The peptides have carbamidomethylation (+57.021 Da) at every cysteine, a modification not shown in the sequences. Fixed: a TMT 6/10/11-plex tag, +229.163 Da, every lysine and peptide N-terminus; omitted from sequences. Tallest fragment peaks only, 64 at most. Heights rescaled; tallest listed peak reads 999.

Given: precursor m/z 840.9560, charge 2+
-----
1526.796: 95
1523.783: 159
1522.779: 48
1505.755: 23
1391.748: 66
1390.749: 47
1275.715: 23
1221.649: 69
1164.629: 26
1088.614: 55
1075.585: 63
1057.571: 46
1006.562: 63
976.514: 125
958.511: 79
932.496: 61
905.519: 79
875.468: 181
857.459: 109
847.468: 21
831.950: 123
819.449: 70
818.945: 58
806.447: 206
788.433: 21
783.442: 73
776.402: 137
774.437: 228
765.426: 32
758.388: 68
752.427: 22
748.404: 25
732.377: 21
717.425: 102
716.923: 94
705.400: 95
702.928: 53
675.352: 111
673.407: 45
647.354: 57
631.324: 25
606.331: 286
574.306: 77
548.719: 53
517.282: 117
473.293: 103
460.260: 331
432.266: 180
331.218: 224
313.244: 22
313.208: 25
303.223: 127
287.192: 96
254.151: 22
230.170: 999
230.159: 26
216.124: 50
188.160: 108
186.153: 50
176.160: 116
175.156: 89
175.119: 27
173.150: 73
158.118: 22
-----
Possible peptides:
- TEGGTTVTVKDD: 99%
Theoretical neutral mass: 1679.8983 Da; Mass error: -0.5 ppm; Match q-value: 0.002; Species: Mus musculus; Observed mass: 1679.897 Da; Peptide ends: one end was not made by the enzyme
Ion assignments: 606.331 y3 | 705.400 y4 | 806.447 y5 | 905.519 y6 | 1006.562 y7 | 1164.629 y9 | 1221.649 y10 | 331.218 b1 | 460.260 b2 | 517.282 b3 | 574.306 b4 | 675.352 b5 | 776.402 b6 | 875.468 b7 | 976.514 b8 | 1075.585 b9 | 716.923 b10^2+ | 774.437 b11^2+ | 788.433 y5-H2O | 758.388 b6-H2O | 857.459 b7-H2O | 958.511 b8-H2O | 1057.571 b9-H2O | 765.426 b11-H2O^2+ | 303.223 a1 | 432.266 a2 | 647.354 a5 | 748.404 a6 | 847.468 a7 | 831.950 p-H2O^2+ | 473.293 internal KD | 673.407 internal TVKD | 230.170 cleaved tag | 717.425 b10^2+ iso1

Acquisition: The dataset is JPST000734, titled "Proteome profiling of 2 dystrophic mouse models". Sample organism: Mus musculus. The sample: strain: C57BL/6 background; material: tibialis anterior muscle; health: mixed: healthy and Duchenne muscular dystrophy models; multiplexed genotypes: wild type, mdx, mdx52 (3 mice each); fraction: IEF fraction 27. The protein sample was treated with trypsin for digestion. Acquired on Q Exactive with HCD.